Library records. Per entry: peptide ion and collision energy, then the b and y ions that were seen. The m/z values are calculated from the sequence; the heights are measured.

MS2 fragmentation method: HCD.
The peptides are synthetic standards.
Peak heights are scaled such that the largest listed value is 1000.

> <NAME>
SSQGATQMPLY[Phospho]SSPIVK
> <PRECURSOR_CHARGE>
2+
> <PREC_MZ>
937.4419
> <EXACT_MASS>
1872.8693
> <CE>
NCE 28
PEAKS
1571.754/50 [y14];
1514.732/20 [y13];
1443.695/190 [y12];
1214.589/340 [y10];
1083.549/1000 [y9];
986.496/10 [y8];
873.412/60 [y7];
850.410/20 [y15^2+];
791.335/100 [b8];
660.295/60 [b7];
630.382/70 [y6];
607.798/10 [y10^2+];
543.350/30 [y5];
542.278/40 [y9^2+];
532.236/30 [b6];
456.318/120 [y4];
431.188/70 [b5];
360.151/50 [b4];
303.130/20 [b3];
246.181/50 [y2];
147.113/40 [y1]

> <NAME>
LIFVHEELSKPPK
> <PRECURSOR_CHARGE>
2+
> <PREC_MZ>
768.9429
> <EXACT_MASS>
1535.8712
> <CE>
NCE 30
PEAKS
1310.710/70 [y11];
1196.667/170 [b10];
1163.642/90 [y10];
1068.572/110 [b9];
1064.573/310 [y9];
981.540/110 [b8];
927.515/190 [y8];
868.456/150 [b7];
798.472/110 [y7];
739.414/120 [b6];
712.401/80 [y12^2+];
669.429/50 [y6];
655.859/340 [y11^2+];
647.364/80 [b11^2+];
610.371/130 [b5];
582.325/100 [y10^2+];
556.345/60 [y5];
532.790/230 [y9^2+];
473.312/60 [b4];
469.313/60 [y4];
374.244/310 [b3];
341.218/1000 [y3];
244.166/190 [y2];
227.175/310 [b2];
147.113/60 [y1]

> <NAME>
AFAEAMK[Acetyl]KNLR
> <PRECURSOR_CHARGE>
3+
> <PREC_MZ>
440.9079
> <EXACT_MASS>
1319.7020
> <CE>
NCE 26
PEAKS
902.524/80 [y7];
831.487/70 [y6];
700.446/90 [y5];
625.340/170 [y10^2+];
551.805/1000 [y9^2+];
530.341/70 [y4];
516.287/180 [y8^2+];
451.766/230 [y7^2+];
416.247/60 [y6^2+];
402.246/40 [y3];
350.727/20 [y5^2+];
290.150/10 [b3];
288.203/10 [y2];
219.113/130 [b2];
175.119/20 [y1]

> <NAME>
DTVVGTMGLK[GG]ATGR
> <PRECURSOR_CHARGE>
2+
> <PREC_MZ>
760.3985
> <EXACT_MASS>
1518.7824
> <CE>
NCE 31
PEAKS
1303.715/20 [y12];
1204.647/360 [y11];
1187.609/30 [b11];
1105.578/1000 [y10];
1048.557/220 [y9];
947.509/310 [y8];
874.434/10 [b9];
816.469/490 [y7];
761.350/20 [b8];
759.447/80 [y6];
652.361/40 [y12^2+];
646.363/150 [y5];
602.827/140 [y11^2+];
594.308/30 [b11^2+];
573.288/30 [b6];
553.293/80 [y10^2+];
524.782/30 [y9^2+];
474.258/40 [y8^2+];
472.240/30 [b5];
415.219/90 [b4];
408.738/10 [y7^2+];
404.225/140 [y4];
333.188/60 [y3];
316.150/310 [b3];
232.140/50 [y2];
217.082/160 [b2];
175.119/20 [y1]

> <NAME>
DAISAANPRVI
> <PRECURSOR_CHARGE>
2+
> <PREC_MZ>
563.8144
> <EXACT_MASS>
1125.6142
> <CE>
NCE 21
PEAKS
995.527/20 [b10];
940.557/40 [y9];
896.458/40 [b9];
827.473/1000 [y8];
740.441/270 [y7];
669.404/460 [y6];
643.305/110 [b7];
598.367/300 [y5];
529.262/140 [b6];
498.267/50 [b10^2+];
484.324/470 [y4];
470.782/420 [y9^2+];
458.225/100 [b5];
448.733/10 [b9^2+];
414.240/70 [y8^2+];
387.271/10 [y3];
387.187/180 [b4];
300.155/450 [b3];
231.170/50 [y2];
187.071/170 [b2];
132.102/20 [y1]

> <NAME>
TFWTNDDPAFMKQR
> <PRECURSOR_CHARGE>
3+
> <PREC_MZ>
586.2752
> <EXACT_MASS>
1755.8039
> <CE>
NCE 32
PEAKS
1322.616/45 [y11];
1221.568/136 [y10];
1107.525/114 [y9];
992.498/136 [y8];
877.471/1000 [y7];
780.419/136 [y6];
754.851/364 [y12^2+];
709.381/295 [y5];
661.812/614 [y11^2+];
611.288/295 [y10^2+];
562.313/227 [y4];
554.266/114 [y9^2+];
496.753/136 [y8^2+];
439.239/955 [y7^2+];
435.203/45 [b3];
431.272/182 [y3];
390.713/45 [y6^2+];
355.194/68 [y5^2+];
303.178/136 [y2];
249.123/295 [b2];
175.119/136 [y1]

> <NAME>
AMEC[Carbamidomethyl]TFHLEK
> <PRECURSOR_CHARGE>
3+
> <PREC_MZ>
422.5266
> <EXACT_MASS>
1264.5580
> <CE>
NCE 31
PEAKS
1063.488/133 [y8];
934.445/560 [y7];
774.414/1000 [y6];
673.367/667 [y5];
597.768/133 [y9^2+];
532.247/213 [y8^2+];
526.298/1000 [y4];
467.726/680 [y7^2+];
389.239/693 [y3];
387.711/120 [y6^2+];
337.187/80 [y5^2+];
332.127/13 [b3];
276.155/427 [y2];
263.653/80 [y4^2+];
203.085/387 [b2];
147.113/813 [y1]